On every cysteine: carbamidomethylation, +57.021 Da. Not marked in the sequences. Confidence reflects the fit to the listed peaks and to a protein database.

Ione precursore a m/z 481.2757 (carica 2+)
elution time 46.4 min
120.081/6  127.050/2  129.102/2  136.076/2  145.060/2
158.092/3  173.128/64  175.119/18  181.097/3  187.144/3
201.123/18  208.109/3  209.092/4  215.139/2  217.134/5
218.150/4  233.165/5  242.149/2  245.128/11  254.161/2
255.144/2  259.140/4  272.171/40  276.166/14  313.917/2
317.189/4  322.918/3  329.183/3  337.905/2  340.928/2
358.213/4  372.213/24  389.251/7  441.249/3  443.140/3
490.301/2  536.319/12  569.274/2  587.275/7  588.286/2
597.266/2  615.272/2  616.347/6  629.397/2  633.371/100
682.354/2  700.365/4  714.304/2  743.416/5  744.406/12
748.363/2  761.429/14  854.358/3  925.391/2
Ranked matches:
  SLQPFITR	99%
Mods: none
Formula: C44H72N12O12
Calculated monoisotopic mass: 960.5393 Da
Mass error: -2.5 ppm
Bond coverage: 6 of 7
Protein: Alpha-1,4-glucan:maltose-1-phosphate maltosyltransferase (glgE, P9WQ17)
Precursor neutral mass: 960.537 Da
Residues the ladder does not order: S1-L2
Annotation: 633.371 [y5]; 173.128 [a2]; 201.123 [b2]; 175.119 [y1]; 276.166 [y2]; 761.429 [y6]; 536.319 [y4]; 744.406 [y6-NH3]; 245.128 [internal PF]; 389.251 [y3]; 120.081 [immonium F]; 616.347 [y5-NH3]; 743.416 [y6-H2O]; 217.134 [internal PF-CO]; 358.213 [internal PFI]; 317.189 [y5 2+]; 259.140 [y2-NH3]; 187.144 [internal IT-CO]; 329.183 [b3]; 158.092 [y1-NH3]; 215.139 [internal IT]; 242.149 [internal LQ]

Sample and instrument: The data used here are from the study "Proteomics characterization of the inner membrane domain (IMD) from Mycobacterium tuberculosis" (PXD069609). The sample is from Mycobacterium tuberculosis TBR27. Proteolysis: trypsin. Recorded on Q Exactive.